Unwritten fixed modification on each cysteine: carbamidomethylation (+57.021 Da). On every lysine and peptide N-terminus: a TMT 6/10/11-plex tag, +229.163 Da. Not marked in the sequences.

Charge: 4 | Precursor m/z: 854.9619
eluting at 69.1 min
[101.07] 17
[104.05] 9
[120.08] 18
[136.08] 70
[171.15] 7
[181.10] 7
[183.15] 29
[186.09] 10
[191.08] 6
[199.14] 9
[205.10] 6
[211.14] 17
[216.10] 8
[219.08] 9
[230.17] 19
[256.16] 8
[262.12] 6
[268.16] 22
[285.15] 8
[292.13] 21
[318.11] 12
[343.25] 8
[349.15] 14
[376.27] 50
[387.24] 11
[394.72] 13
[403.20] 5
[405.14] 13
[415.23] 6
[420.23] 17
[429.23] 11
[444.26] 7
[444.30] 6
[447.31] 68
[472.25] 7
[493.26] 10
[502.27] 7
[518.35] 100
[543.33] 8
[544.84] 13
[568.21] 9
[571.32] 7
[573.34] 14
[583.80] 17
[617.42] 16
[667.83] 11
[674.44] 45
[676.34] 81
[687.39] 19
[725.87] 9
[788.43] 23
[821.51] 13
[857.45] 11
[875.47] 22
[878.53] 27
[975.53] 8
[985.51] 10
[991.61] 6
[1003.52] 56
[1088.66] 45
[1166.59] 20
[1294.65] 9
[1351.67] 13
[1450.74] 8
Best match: ITENTSQYQGVVVYSMADIPLGFGVAAK - 0.99
Mods: only the fixed ones
Theoretical neutral mass: 3415.8103 Da
Bond coverage: 20 of 27
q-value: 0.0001
Source protein: 60S ribosome subunit biogenesis protein NIP7 homolog (NIP7, Q9Y221)
Position in protein: 121-148
Species: Homo sapiens
Assigned peaks:
y1	376.27
y2	447.31
y3	518.35
y4	617.42
y5	674.44
y6	821.51
y7	878.53
y8	991.61
y9	1088.66
y9^2	544.84
b1	343.25
b2	444.30
b3	573.34
b4	687.39
b5	788.43
b6	875.47
b7	1003.52
b8	1166.59
b9	1294.65
b10	1351.67
b11	1450.74
y17-NH3^2	975.53
b6-H2O	857.45
b7-H2O	985.51
VV-CO internal	171.15
IP-CO internal	183.15
QG internal	186.09
SM-CO internal	191.08
VV internal	199.14
GF internal	205.10
IP internal	211.14
NT internal	216.10
SM internal	219.08
GVV internal	256.16
GFG internal	262.12
PLG internal	268.16
QGV internal	285.15
QY internal	292.13
MAD internal	318.11
YQG internal	349.15
SMAD internal	405.14
PLGF internal	415.23
PLGFG internal	472.25
PLGFGV internal	571.32
immonium Q	101.07
immonium M	104.05
immonium F	120.08
immonium Y	136.08
whole tag	230.17

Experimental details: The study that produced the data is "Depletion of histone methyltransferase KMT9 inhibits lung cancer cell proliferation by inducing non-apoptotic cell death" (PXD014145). Sample species: Homo sapiens. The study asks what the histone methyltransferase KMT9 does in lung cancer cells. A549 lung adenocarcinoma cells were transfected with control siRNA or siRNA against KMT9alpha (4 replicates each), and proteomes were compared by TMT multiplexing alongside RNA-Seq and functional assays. The sample: strain: A549; material: cells; time: 3 days after transfection; medium: DMEM with 10% fetal calf serum; mixed conditions: siControl and siKMT9alpha knock-down, 4 replicates each. The proteins had been digested by trypsin. Spectra from Q Exactive, fragmentation method HCD.